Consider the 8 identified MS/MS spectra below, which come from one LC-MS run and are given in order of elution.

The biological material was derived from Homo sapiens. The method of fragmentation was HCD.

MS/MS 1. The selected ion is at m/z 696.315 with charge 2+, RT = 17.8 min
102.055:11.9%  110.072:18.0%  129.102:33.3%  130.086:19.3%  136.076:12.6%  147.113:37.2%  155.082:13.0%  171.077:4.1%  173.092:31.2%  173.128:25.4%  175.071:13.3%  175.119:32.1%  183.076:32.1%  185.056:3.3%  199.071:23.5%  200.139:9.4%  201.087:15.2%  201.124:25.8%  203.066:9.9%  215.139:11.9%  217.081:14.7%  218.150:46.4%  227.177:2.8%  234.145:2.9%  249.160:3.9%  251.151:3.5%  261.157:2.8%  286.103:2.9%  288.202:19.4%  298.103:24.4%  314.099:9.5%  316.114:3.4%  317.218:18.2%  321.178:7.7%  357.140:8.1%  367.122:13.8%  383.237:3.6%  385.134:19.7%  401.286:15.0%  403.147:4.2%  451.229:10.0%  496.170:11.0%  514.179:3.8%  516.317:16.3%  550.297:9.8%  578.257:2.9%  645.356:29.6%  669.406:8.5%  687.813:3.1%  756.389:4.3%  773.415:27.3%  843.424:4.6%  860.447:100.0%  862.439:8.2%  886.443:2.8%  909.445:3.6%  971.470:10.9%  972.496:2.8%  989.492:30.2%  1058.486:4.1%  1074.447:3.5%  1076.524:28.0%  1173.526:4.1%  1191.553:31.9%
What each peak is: a1 102.055; a2 173.092; internal DS-CO 175.071; y1 175.119; b2-H2O 183.076; internal DS-H2O 185.056; internal SE-H2O 199.071; b2 201.087; internal DS 203.066; internal SE 217.081; internal II 227.177; y2 288.202; b3-H2O 298.103; b3 316.114; b4-H2O 385.134; y3 401.286; b4 403.147; b5-H2O 514.179; y4 516.317; y5 645.356; precursor-NH3(2+) 687.813; y6-NH3 756.389; y6 773.415; y7-NH3 843.424; y7 860.447; y8-H2O 971.470; y8 989.492; y9 1076.524; y10-H2O 1173.526; y10 1191.553
Interpretation: EADSESQEDIIR (high)
Theoretical neutral mass: 1390.6212 Da
Species: Homo sapiens

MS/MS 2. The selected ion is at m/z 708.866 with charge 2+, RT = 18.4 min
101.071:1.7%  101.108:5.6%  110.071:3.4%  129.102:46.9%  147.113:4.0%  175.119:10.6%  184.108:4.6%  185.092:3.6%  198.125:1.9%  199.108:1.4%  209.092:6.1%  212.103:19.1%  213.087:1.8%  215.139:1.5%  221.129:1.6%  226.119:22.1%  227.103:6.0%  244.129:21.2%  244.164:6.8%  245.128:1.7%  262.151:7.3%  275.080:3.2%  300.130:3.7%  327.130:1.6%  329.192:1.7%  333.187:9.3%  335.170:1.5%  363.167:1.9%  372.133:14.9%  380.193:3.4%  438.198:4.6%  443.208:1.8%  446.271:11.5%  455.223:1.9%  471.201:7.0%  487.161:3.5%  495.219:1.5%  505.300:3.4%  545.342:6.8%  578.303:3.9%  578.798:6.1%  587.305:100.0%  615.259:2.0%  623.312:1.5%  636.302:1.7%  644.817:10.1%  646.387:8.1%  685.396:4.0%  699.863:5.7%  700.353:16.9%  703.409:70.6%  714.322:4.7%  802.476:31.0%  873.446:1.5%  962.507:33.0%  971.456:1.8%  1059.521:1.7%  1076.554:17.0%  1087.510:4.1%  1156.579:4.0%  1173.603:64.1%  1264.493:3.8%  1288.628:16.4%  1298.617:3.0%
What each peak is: a1 101.108; y1 175.119; internal PN-CO 184.108; internal DP-CO 185.092; internal PN 212.103; internal DP 213.087; b2-H2O 226.119; b2-NH3 227.103; b2 244.129; y2 262.151; internal NC[Carbamidomethyl] 275.080; internal DPN 327.130; y3 333.187; internal PNC[Carbamidomethyl] 372.133; b4-NH3 438.198; y4 446.271; b4 455.223; internal PNC[Carbamidomethyl]V 471.201; internal DPNC[Carbamidomethyl] 487.161; y5 545.342; y11-NH3(2+) 578.798; y11(2+) 587.305; b5 615.259; y12-NH3(2+) 636.302; y12(2+) 644.817; y6 646.387; y7-H2O 685.396; precursor-H2O(2+) 699.863; precursor-NH3(2+) 700.353; y7 703.409; b6 714.322; y8 802.476; y9 962.507; b9 971.456; y10-NH3 1059.521; y10 1076.554; y11-NH3 1156.579; y11 1173.603; y12 1288.628
Interpretation: KDPNC[Carbamidomethyl]VGTVLASR (high)
Theoretical neutral mass: 1415.7191 Da
Species: Homo sapiens

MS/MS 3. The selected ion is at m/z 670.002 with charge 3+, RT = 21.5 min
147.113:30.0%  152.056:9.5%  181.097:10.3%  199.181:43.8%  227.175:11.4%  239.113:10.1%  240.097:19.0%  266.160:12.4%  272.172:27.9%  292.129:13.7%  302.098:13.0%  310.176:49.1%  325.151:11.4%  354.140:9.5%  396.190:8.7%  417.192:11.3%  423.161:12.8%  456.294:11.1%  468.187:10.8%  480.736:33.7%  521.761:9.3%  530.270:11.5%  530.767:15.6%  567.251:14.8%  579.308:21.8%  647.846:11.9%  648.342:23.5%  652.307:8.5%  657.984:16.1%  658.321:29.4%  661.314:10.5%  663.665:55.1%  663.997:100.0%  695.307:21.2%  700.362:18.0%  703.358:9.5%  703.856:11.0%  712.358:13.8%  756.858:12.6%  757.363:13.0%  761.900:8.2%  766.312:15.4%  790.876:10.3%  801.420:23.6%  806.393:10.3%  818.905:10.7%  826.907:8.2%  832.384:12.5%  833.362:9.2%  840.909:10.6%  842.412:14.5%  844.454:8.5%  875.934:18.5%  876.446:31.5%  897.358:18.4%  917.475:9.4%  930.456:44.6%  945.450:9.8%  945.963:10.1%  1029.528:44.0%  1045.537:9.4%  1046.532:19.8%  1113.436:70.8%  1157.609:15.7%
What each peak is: y1 147.113; b2-H2O 239.113; b2-NH3 240.097; internal HK 266.160; internal FSG 292.129; y2 310.176; b3-NH3 354.140; b4-NH3 468.187; b8-H2O(2+) 480.736; b9-H2O(2+) 530.270; b9-NH3(2+) 530.767; b5-NH3 567.251; y10(2+) 579.308; y11(2+) 647.846; y11(2+) iso1 648.342; precursor-H2O(3+) 663.665; precursor-NH3(3+) 663.997; b6-H2O 695.307; y6 700.362; y12-H2O(2+) 703.358; y12-NH3(2+) 703.856; y12(2+) 712.358; y13(2+) 761.900; b14-H2O(2+) 790.876; y7 801.420; y14(2+) 818.905; b7-H2O 832.384; b7-NH3 833.362; b15-NH3(2+) 840.909; y15(2+) 875.934; y8 930.456; y9 1029.528; y10 1157.609
Interpretation: QQNNVEHKVETFSGVYK picked at isotope +1 (fairly high)
Theoretical neutral mass: 2005.9858 Da
Species: Homo sapiens

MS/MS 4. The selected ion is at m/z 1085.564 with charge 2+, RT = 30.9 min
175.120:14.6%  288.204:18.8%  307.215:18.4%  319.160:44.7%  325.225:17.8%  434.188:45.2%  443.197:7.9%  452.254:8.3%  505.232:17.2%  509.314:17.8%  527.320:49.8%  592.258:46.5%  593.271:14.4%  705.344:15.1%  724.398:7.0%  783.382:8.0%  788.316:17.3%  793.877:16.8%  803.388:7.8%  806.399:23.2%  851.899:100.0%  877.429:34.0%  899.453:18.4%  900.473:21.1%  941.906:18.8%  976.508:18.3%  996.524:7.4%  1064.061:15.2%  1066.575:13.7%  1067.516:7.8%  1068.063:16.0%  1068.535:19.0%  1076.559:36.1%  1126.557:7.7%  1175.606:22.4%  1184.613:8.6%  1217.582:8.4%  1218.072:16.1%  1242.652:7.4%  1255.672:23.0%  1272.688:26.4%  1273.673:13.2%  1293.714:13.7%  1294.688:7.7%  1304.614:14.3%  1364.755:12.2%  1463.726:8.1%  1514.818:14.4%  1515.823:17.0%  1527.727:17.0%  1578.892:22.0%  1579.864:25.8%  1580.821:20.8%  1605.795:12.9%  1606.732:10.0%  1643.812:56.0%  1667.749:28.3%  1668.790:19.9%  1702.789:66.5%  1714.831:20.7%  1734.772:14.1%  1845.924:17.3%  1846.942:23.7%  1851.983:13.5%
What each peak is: b3-H2O 307.215; y3 319.160; b3 325.225; y4 434.188; y5 505.232; b5-H2O 509.314; b5 527.320; y6 592.258; y7 705.344; b14-H2O(2+) 724.398; y8 806.399; y9 877.429; y10 976.508; b10 1066.575; precursor-H2O(2+) 1076.559; y12 1175.606; b12 1293.714; b13 1364.755; b15 1578.892; y16 1643.812; y18 1845.924; y18 iso1 1846.942; b18 1851.983
Interpretation: KPVTTPEEIAQVATISAN[Deamidated]GDK (high)
Theoretical neutral mass: 2169.1165 Da
Species: Homo sapiens

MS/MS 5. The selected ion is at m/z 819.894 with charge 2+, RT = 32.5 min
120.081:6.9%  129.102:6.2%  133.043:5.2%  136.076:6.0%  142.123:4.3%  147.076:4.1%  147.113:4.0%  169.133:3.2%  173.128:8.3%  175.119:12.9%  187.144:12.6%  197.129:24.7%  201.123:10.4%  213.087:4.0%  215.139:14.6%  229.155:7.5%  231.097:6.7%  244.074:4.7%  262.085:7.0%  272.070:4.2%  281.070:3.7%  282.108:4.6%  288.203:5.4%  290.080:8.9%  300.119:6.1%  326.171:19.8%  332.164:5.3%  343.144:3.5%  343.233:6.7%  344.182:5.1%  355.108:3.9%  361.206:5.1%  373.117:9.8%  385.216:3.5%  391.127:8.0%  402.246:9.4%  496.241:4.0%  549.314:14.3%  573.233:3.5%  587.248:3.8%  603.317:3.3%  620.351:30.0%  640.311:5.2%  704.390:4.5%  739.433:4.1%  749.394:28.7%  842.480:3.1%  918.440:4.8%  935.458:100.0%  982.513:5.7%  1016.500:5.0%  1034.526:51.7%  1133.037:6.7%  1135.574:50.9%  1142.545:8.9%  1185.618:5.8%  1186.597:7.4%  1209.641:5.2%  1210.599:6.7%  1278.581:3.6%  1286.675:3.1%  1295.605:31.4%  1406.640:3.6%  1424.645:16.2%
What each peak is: imm. F 120.081; imm. C(cam) 133.043; internal TV-CO 173.128; y1 175.119; a2 187.144; b2-H2O 197.129; internal TV 201.123; internal TE-H2O 213.087; b2 215.139; internal TE 231.097; internal C[Carbamidomethyl]T-H2O 244.074; internal C[Carbamidomethyl]T 262.085; internal EC[Carbamidomethyl]-H2O 272.070; y2 288.203; internal EC[Carbamidomethyl] 290.080; b3-H2O 326.171; b3 344.182; internal TEC[Carbamidomethyl]-H2O 373.117; y3-NH3 385.216; internal TEC[Carbamidomethyl] 391.127; y3 402.246; y4 549.314; b5-H2O 587.248; y5 620.351; y6 749.394; y8-NH3 918.440; y8 935.458; y9 1034.526; y10 1135.574; y11-NH3 1278.581; y11 1295.605; y12-H2O 1406.640; y12 1424.645
Interpretation: LTEC[Carbamidomethyl]TVDAEAFNLR (high)
Theoretical neutral mass: 1637.7719 Da
Species: Homo sapiens

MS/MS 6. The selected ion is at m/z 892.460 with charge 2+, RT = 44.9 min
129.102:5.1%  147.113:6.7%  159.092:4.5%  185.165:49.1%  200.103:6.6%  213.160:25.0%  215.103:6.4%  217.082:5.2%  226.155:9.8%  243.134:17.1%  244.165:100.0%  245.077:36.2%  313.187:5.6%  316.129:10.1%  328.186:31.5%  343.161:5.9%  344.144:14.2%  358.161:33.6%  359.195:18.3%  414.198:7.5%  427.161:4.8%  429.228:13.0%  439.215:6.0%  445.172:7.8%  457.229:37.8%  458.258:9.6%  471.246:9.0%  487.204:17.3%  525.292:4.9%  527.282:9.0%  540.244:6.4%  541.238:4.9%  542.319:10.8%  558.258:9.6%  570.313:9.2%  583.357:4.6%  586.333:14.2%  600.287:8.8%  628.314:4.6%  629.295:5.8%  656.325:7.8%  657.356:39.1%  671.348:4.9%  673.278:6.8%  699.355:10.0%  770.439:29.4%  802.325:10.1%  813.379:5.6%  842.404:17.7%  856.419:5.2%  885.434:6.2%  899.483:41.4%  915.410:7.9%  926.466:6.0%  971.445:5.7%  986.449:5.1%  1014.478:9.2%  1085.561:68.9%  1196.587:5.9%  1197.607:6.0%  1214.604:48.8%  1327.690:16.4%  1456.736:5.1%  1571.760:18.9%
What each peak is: y1-H2O 129.102; y1 147.113; imm. W 159.092; a2 185.165; internal AQ 200.103; b2 213.160; internal VD 215.103; internal DE-CO 217.082; y2-H2O 226.155; internal EL 243.134; y2 244.165; internal DE 245.077; internal IAQ 313.187; internal EW 316.129; b3 328.186; internal QVD 343.161; internal VDE 344.144; internal DEL 358.161; y3 359.195; internal AQVD 414.198; internal EWE-H2O 427.161; b4-H2O 439.215; internal EWE 445.172; b4 457.229; y4 458.258; internal DELE 487.204; a5 542.319; internal ELEW 558.258; b5 570.313; y6 657.356; b6 699.355; y7 770.439; b7 885.434; y8 899.483; b8 1014.478; y9 1085.561; y10-H2O 1196.587; y10 1214.604; y11 1327.690; y12 1456.736; y13 1571.760
Interpretation: LVDELEWEIAQVDPK (high)
Theoretical neutral mass: 1782.9040 Da
Species: Homo sapiens

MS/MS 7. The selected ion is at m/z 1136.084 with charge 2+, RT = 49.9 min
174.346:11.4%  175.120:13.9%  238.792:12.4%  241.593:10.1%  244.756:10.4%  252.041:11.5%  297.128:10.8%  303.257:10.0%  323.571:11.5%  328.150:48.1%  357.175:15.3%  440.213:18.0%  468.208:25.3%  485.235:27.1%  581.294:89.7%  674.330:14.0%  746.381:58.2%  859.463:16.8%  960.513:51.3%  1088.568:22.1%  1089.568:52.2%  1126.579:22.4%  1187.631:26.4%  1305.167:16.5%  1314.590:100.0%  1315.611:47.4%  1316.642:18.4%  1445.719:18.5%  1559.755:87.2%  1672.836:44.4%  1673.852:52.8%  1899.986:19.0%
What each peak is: y1 175.120; internal IEN 357.175; b4-NH3 468.208; b4 485.235; b5-NH3 581.294; y7 746.381; y8 859.463; y9 960.513; y10 1088.568; y10 iso1 1089.568; precursor-H2O(2+) 1126.579; y11 1187.631; y14 1559.755; y15 1672.836; y15 iso1 1673.852; y17 1899.986
Interpretation: QIENIIDQEVQTLSGGELQR picked at isotope +1 (fairly high)
Theoretical neutral mass: 2269.1550 Da
Species: Homo sapiens

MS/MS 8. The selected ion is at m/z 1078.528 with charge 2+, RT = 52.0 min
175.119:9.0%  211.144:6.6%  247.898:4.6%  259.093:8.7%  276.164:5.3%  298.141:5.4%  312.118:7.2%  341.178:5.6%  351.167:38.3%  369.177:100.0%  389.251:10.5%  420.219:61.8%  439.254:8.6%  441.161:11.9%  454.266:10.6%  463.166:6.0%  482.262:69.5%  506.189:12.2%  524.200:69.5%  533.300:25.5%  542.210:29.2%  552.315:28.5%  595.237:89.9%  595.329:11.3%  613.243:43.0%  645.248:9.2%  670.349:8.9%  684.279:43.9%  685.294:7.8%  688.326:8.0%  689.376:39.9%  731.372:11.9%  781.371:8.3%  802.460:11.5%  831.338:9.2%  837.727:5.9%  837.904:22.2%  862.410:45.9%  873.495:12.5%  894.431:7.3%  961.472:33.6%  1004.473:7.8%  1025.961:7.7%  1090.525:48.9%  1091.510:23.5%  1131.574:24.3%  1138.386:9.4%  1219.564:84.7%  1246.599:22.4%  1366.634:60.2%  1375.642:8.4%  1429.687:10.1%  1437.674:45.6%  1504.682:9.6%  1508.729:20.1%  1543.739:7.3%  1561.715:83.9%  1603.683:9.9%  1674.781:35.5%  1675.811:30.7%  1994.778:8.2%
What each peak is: y1 175.119; y2 276.164; b3 298.141; b4-H2O 351.167; b4 369.177; y3 389.251; a5 454.266; b5 482.262; y4 552.315; y11(2+) 688.326; y5 689.376; y13(2+) 781.371; y6 802.460; y14(2+) 837.904; y7 873.495; y15(2+) 894.431; y9 1131.574; y10 1246.599; y11 1375.642; y12 1504.682; y13 1561.715; y14 1674.781
Interpretation: [Gln->pyro-Glu]-QVSALLGEEDEEALHYLTR (high)
Theoretical neutral mass: 2155.0433 Da
Species: Homo sapiens